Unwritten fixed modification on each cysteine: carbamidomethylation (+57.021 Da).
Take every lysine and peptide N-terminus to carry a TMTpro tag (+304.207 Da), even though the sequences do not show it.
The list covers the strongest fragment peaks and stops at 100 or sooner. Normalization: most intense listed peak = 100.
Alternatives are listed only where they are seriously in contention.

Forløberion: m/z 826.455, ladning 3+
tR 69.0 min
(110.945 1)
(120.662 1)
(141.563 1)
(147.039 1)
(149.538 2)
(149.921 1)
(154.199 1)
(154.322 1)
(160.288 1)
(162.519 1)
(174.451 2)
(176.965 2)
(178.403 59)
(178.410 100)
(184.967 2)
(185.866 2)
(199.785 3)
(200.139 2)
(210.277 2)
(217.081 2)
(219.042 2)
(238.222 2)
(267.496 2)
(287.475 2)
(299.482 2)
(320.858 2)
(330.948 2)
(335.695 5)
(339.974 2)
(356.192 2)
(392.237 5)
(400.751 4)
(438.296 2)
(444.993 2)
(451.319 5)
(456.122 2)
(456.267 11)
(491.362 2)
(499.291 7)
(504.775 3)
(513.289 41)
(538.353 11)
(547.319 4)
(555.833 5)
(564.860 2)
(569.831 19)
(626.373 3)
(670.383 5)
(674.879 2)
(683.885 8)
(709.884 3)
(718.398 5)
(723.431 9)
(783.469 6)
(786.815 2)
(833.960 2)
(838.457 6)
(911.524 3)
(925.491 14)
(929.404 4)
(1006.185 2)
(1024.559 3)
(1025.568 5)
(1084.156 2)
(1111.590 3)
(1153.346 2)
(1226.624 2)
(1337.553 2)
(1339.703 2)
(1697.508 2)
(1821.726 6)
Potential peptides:
1) LHDLQNILDSVSDGQSK (confidence 0.99)
Modifications: only the fixed ones
Formula: C94[13C]14H179N25[15N]4O36
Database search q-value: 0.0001
Species: Homo sapiens
Measured neutral mass: 2476.343 Da
Order not shown by the fragments: L1-D3, G14-Q15
Annotated peaks:
335.695  b3(2+)
356.192  int(LQN)
392.237  b4(2+)
451.319  y1
456.267  b5(2+)
504.775  b6-NH3(2+)
513.289  b6(2+)
538.353  y2
569.831  b7(2+)
626.373  b8(2+)
670.383  b3
674.879  b9-H2O(2+)
683.885  b9(2+)
718.398  b10-H2O(2+)
723.431  y4
783.469  b4
838.457  y5
911.524  b5
925.491  y6
1024.559  y7
1025.568  b6
1111.590  y8
1226.624  y9
1339.703  y10

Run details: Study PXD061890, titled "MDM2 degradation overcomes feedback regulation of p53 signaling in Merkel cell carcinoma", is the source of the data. Sample species: Homo sapiens. Cleavage enzyme: trypsin. Fragmentation was carried out by HCD, with Orbitrap Fusion Lumos as the instrument.